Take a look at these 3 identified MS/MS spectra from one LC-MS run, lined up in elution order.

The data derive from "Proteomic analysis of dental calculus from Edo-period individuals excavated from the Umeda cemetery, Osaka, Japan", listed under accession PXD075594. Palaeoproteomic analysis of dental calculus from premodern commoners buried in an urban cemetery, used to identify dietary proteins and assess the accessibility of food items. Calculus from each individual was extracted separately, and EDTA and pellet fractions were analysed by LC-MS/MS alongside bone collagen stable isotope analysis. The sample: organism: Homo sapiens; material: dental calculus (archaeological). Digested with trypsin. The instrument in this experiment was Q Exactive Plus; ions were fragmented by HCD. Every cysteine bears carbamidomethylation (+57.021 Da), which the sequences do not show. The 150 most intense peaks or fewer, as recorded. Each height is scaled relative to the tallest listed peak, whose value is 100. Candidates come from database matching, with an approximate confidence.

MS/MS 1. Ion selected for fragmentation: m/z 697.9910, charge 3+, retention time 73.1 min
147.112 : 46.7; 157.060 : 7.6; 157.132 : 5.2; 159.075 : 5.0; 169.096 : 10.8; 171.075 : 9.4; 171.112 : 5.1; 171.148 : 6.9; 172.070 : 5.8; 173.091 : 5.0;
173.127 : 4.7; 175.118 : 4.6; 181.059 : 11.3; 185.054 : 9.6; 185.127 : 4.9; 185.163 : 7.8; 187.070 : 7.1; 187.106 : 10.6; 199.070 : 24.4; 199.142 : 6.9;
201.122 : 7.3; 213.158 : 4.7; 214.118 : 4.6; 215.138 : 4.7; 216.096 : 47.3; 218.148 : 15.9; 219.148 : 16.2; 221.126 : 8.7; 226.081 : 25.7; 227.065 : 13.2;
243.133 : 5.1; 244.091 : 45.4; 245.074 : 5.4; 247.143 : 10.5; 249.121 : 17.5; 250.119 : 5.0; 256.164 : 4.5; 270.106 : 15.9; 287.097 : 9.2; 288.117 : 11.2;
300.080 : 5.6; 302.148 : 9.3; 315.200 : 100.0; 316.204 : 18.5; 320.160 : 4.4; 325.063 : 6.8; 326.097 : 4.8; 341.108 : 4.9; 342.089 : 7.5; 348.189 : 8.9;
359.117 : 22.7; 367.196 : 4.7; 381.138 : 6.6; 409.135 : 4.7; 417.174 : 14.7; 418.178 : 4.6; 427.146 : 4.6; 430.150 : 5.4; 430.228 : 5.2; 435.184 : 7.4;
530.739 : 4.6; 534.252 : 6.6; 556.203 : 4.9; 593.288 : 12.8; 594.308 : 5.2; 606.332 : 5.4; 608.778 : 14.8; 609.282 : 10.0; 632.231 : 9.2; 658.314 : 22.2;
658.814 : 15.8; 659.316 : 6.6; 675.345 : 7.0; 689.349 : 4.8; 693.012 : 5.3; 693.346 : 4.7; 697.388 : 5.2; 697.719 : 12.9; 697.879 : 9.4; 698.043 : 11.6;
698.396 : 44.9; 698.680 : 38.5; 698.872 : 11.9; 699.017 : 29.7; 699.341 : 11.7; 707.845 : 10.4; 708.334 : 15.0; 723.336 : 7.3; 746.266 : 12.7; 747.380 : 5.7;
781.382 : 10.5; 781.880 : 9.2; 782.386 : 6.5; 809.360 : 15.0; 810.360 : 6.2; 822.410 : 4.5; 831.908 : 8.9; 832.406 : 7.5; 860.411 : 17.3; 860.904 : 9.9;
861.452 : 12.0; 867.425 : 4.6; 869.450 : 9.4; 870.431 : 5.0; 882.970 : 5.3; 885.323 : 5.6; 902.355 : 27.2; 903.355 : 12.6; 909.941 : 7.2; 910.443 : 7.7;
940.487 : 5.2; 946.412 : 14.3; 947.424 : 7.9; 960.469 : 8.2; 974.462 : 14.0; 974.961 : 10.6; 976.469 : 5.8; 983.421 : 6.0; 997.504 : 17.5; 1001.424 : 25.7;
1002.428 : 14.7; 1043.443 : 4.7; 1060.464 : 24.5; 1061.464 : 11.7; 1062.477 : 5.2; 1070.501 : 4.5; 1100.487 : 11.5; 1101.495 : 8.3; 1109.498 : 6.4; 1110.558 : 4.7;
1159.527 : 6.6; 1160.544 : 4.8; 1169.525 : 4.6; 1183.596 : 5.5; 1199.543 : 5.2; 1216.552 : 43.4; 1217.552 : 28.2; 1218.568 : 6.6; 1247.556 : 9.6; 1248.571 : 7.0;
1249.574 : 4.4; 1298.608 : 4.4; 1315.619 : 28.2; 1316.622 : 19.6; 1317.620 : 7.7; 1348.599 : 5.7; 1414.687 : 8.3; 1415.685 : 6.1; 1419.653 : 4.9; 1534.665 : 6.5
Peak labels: 147.11: y1 | 218.15: y2 | 315.20: y3 | 430.23: y4 | 593.29: y5 | 809.36: y7 | 946.41: y8 | 1060.46: y9 | 530.74: y9^2+ | 1159.53: y10 | 1216.55: y11 | 608.78: y11^2+ | 1315.62: y12 | 658.31: y12^2+ | 1414.69: y13 | 707.85: y13^2+ | 781.38: y14^2+ | 831.91: y15^2+ | 867.43: y16^2+ | 244.09: b2 | 359.12: b3 | 430.15: b4 | 201.12: y2-NH3 | 1043.44: y9-NH3 | 226.08: b2-H2O | 227.07: b2-NH3 | 341.11: b3-H2O | 342.09: b3-NH3 | 216.10: a2 | 159.08: internal DA-CO | 169.10: internal PA | 171.15: internal VV-CO | 173.09: internal AT | 187.07: internal DA | 199.14: internal VV | 214.12: internal VN | 219.15: internal FV-CO | 221.13: internal TF-CO | 245.07: internal ED | 247.14: internal FV | 249.12: internal TF | 256.16: internal VVG | 270.11: internal DAT-H2O | 288.12: internal DAT | 302.15: internal ATF-H2O | 320.16: internal ATF | 348.19: internal TFV | 435.18: internal DATF | 316.20: y3 M+1 | 609.28: y11^2+ M+1 | 658.81: y12^2+ M+1 | 659.32: y12^2+ M+2 | 781.88: y14^2+ M+1 | 782.39: y14^2+ M+2 | 810.36: y7 M+1 | 832.41: y15^2+ M+1 | 947.42: y8 M+1 | 1061.46: y9 M+1 | 1062.48: y9 M+2 | 1217.55: y11 M+1 | 1316.62: y12 M+1 | 1317.62: y12 M+2 | 1415.69: y13 M+1
Match: NEDATFVVGVNHTDYDPAK
Posterior probability: 99%
Next best: none
PTMs: none | Formula: C91H134N24O33 | Bonds covered: 16 of 18

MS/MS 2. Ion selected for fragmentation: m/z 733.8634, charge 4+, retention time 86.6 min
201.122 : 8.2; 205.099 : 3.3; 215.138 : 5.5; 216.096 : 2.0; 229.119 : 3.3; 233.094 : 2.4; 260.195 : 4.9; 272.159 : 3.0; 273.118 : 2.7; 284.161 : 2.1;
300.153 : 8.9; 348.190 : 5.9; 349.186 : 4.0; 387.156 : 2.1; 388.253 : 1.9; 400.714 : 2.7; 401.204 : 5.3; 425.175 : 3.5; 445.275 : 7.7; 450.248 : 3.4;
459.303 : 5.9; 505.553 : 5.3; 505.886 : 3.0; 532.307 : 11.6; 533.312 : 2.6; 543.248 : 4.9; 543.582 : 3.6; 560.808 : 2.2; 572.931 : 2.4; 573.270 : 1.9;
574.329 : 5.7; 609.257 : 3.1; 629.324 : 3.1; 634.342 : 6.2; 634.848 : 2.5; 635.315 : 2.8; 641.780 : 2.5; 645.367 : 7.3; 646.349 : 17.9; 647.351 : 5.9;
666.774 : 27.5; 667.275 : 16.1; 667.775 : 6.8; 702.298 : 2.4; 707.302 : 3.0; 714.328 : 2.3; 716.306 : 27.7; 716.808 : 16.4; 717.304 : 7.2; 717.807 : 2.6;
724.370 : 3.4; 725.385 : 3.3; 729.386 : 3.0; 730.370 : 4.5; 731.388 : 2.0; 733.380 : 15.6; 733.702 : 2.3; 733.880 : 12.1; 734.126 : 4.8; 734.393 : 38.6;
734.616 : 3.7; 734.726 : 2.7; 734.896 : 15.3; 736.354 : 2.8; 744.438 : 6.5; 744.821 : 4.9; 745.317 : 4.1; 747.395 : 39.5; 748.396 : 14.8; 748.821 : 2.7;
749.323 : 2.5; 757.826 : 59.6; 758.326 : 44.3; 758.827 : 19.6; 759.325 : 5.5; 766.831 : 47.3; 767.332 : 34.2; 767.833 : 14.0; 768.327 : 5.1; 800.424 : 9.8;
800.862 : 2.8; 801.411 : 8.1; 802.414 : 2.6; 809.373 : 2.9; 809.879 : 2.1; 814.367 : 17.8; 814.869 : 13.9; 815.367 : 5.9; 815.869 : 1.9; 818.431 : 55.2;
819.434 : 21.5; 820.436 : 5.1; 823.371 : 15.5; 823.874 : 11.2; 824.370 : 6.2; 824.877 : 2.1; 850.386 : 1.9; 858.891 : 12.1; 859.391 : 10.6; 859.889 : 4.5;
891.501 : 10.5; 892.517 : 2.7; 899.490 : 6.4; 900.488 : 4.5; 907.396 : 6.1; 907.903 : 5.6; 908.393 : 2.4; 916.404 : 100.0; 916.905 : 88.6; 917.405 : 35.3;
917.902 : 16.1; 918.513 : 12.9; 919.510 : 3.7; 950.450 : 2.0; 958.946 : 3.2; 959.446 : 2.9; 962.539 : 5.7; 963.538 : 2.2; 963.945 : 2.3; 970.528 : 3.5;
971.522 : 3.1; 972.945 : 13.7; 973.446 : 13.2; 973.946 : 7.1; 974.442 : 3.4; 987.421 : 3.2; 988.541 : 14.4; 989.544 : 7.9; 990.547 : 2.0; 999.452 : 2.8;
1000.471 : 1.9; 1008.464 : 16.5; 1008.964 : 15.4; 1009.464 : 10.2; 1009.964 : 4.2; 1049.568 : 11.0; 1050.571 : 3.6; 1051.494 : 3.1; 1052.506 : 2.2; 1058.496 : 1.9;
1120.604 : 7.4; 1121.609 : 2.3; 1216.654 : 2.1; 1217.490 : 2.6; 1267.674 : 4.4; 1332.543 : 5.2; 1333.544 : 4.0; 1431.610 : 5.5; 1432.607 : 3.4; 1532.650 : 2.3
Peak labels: 260.20: y2 | 388.25: y3 | 445.28: y4 | 532.31: y5 | 646.35: y6 | 747.40: y7 | 818.43: y8 | 988.54: y10 | 1216.65: y12 | 233.09: b2 | 714.33: b6 | 987.42: b9 | 609.26: b11^2+ | 1332.54: b12 | 666.77: b12^2+ | 1431.61: b13 | 716.31: b13^2+ | 1532.65: b14 | 766.83: b14^2+ | 823.37: b15^2+ | 858.89: b16^2+ | 572.93: b16^3+ | 916.40: b17^2+ | 972.95: b18^2+ | 1008.46: b19^2+ | 629.32: y6-NH3 | 729.39: y7-H2O | 730.37: y7-NH3 | 800.42: y8-H2O | 801.41: y8-NH3 | 400.71: y8-H2O^2+ | 401.20: y8-NH3^2+ | 899.49: y9-H2O | 450.25: y9-H2O^2+ | 970.53: y10-H2O | 707.30: b13-H2O^2+ | 757.83: b14-H2O^2+ | 814.37: b15-H2O^2+ | 850.39: b16-NH3^2+ | 907.40: b17-H2O^2+ | 963.95: b18-H2O^2+ | 999.45: b19-H2O^2+ | 205.10: a2 | 201.12: internal VT | 215.14: internal TI | 216.10: internal TN | 229.12: internal DL | 272.16: internal VAT | 273.12: internal SGQ | 300.15: internal IAD | 533.31: y5 M+1 | 573.27: b16^3+ M+1 | 647.35: y6 M+1 | 667.28: b12^2+ M+1 | 667.78: b12^2+ M+2 | 716.81: b13^2+ M+1 | 717.30: b13^2+ M+2 | 717.81: b13^2+ M+3 | 748.40: y7 M+1 | 758.33: b14-H2O^2+ M+1 | 758.83: b14-H2O^2+ M+2 | 759.33: b14-H2O^2+ M+3 | 767.33: b14^2+ M+1 | 767.83: b14^2+ M+2 | 768.33: b14^2+ M+3 | 802.41: y8-NH3 M+1 | 814.87: b15-H2O^2+ M+1 | 815.37: b15-H2O^2+ M+2 | 815.87: b15-H2O^2+ M+3 | 819.43: y8 M+1 | 820.44: y8 M+2 | 823.87: b15^2+ M+1 | 824.37: b15^2+ M+2 | 824.88: b15^2+ M+3 | 859.39: b16^2+ M+1 | 859.89: b16^2+ M+2 | 900.49: y9-H2O M+1 | 907.90: b17-H2O^2+ M+1 | 916.91: b17^2+ M+1 | 917.41: b17^2+ M+2 | 917.90: b17^2+ M+3 | 973.45: b18^2+ M+1 | 973.95: b18^2+ M+2 | 974.44: b18^2+ M+3 | 989.54: y10 M+1 | 990.55: y10 M+2 | 1008.96: b19^2+ M+1 | 1009.46: b19^2+ M+2 | 1009.96: b19^2+ M+3 | 1333.54: b12 M+1 | 1432.61: b13 M+1
Match: TMTSHRSGETEDVTIADLAVATNSGQIK
Posterior probability: 99%
Next best: none
PTMs: none | Formula: C120H202N36O47S | Bonds covered: 19 of 27

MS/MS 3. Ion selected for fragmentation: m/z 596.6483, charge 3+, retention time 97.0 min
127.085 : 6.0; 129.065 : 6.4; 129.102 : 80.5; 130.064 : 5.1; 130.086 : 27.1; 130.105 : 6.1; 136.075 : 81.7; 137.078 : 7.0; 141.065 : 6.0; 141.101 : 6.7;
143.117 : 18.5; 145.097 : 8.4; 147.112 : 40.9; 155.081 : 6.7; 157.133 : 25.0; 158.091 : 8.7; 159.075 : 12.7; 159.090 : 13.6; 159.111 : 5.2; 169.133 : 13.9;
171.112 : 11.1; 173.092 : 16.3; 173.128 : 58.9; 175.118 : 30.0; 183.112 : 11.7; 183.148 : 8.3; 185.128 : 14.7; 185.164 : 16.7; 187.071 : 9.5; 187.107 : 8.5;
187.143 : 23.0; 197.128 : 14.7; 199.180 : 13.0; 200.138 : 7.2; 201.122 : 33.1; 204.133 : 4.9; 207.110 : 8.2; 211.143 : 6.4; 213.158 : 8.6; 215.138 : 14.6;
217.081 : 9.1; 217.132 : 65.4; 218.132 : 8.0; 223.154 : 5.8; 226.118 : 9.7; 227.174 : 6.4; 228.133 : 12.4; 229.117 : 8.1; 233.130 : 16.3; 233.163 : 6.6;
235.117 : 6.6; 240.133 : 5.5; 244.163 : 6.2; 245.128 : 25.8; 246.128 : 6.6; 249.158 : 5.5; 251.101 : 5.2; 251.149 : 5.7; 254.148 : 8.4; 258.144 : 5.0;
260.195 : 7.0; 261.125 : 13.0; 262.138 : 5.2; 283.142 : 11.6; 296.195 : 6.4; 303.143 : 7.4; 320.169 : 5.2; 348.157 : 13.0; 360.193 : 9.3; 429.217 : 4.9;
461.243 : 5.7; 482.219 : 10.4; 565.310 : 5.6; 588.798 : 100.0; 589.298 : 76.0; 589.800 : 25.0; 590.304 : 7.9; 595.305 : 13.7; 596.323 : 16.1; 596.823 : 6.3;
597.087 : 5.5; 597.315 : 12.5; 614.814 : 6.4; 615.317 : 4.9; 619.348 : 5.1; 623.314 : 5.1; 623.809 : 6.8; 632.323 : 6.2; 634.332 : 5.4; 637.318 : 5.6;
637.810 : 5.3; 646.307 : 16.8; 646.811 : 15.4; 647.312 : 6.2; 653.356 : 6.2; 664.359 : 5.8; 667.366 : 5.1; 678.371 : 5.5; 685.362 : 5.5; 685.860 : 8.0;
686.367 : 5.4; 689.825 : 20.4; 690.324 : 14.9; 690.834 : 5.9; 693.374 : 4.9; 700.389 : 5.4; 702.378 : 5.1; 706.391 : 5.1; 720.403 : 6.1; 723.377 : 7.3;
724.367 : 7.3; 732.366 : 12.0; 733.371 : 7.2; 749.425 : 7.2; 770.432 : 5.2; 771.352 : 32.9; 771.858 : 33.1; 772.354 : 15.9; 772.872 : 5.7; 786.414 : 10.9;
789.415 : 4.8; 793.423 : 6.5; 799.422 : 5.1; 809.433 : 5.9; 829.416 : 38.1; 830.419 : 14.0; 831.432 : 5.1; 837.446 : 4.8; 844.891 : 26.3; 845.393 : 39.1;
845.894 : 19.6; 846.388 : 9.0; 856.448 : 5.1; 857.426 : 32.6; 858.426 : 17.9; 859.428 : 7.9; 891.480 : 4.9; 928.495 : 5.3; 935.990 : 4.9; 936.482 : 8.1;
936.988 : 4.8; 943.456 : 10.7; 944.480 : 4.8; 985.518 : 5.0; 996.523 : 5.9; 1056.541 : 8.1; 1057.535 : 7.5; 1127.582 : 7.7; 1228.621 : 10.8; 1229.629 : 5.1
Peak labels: 147.11: y1 | 262.14: y2 | 482.22: y4 | 732.37: y6 | 829.42: y7 | 943.46: y8 | 1056.54: y9 | 1127.58: y10 | 1228.62: y11 | 614.81: y11^2+ | 664.36: y12^2+ | 201.12: b2 | 348.16: b3 | 461.24: b4 | 129.10: y1-H2O | 130.09: y1-NH3 | 183.11: b2-H2O | 588.80: b11-NH3^2+ | 173.13: a2 | 360.19: internal M[+15.9949]LV | 136.08: Y immonium | 130.11: y1-H2O M+1 | 137.08: Y immonium M+1 | 589.30: b11-NH3^2+ M+1 | 589.80: b11-NH3^2+ M+2 | 590.30: b11-NH3^2+ M+3 | 615.32: y11^2+ M+1 | 733.37: y6 M+1 | 830.42: y7 M+1 | 1057.54: y9 M+1 | 1229.63: y11 M+1
Match: SLM[+15.9949]LVTALNPHIGYDK
Posterior probability: 99%
Next best: none
PTMs: oxidation on M3 | Formula: C80H130N20O24S | Bonds covered: 12 of 15